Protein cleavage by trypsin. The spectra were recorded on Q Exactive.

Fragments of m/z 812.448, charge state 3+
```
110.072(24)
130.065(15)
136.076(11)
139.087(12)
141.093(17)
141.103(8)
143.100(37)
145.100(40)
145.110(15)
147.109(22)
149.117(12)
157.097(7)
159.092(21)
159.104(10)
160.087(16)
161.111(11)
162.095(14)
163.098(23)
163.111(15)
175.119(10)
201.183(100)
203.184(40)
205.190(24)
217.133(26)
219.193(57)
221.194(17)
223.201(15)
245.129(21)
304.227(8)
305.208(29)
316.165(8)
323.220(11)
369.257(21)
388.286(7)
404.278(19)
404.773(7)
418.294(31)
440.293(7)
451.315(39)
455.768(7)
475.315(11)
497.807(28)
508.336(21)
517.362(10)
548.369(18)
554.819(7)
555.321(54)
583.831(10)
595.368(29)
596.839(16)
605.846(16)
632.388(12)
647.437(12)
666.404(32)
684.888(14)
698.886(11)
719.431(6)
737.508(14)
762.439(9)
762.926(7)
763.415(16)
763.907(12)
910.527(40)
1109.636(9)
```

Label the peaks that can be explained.
451.315 [y1 +K[iTRAQ8plex]] | 508.336 [y2 +G] | 595.368 [y3 +S] | 666.404 [y4 +A] | 910.527 [y6 +PF] | 455.768 [y6²⁺] | 737.508 [b1 +[iTRAQ8plex]-K[iTRAQ8plex]] | 369.257 [b1²⁺] | 404.773 [b2²⁺ +A] | 440.293 [b3²⁺ +A] | 497.807 [b4²⁺ +D] | 1109.636 [b5 +D] | 555.321 [b5²⁺] | 605.846 [b6²⁺ +T] | 698.886 [b7²⁺ +W] | 596.839 [b6-H2O²⁺] | 316.165 [internal-PFA] | 159.092 [W immonium] | 305.208 [tag ion]

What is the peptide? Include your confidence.
[iTRAQ8plex]-K[iTRAQ8plex]AADDTWEPFASGK[iTRAQ8plex] [99%]

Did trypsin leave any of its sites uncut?
The number of missed sites is 1: after K1.

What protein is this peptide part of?
Transthyretin (TTR, P02766), residues 55 to 68.

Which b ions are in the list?
b1, b2, b3, b4, b5, b6 and b7.

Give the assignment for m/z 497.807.
The signal at m/z 497.807 is annotated b4²⁺: the first 4 residues (KAAD), charge 2+.